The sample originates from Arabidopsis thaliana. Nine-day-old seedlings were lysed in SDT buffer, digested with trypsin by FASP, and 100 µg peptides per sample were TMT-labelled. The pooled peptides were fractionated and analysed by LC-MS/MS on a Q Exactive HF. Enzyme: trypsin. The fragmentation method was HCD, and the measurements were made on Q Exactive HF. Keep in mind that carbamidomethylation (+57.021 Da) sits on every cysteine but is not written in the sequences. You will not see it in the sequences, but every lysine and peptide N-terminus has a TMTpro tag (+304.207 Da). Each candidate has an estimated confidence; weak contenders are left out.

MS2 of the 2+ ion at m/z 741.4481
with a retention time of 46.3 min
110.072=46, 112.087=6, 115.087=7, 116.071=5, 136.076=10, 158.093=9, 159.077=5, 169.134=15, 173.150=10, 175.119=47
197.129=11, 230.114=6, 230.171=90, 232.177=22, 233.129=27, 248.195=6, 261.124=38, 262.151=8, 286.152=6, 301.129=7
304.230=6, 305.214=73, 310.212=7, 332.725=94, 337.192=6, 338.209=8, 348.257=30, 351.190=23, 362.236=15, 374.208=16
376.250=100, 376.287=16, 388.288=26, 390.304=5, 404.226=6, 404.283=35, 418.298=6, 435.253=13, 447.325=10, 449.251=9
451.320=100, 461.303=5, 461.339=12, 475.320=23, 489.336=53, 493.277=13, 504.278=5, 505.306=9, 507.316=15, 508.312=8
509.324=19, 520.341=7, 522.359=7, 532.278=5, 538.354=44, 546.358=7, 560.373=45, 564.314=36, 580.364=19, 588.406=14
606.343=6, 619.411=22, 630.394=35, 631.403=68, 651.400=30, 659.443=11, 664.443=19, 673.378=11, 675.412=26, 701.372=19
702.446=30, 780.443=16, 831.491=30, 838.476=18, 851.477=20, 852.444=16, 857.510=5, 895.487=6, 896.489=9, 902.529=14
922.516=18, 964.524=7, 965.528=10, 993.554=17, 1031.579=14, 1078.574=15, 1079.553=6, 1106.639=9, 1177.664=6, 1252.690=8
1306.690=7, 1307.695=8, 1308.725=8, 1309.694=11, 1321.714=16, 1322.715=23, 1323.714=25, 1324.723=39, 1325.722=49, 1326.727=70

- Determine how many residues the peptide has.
  Residue count: 9.

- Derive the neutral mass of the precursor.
  1480.882 Da, from (m/z − 1.00728) × 2.

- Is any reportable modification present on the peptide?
  No modification to report.

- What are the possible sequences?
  {"AIAAAEAEK": 0.99}

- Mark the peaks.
  305.21 → tag ion
348.26 → a1
376.25 → b1
451.32 → y1
461.34 → a2
489.34 → b2
560.37 → b3
580.36 → y2
651.40 → y3
702.45 → b5
780.44 → y4
831.49 → b6
851.48 → y5
902.53 → b7
922.52 → y6
993.55 → y7
1031.58 → b8
1106.64 → y8

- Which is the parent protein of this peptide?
  Alanine aminotransferase 1, mitochondrial (ALAAT1, F4I7I0), residues 470 to 478 (shared; other genes: 6).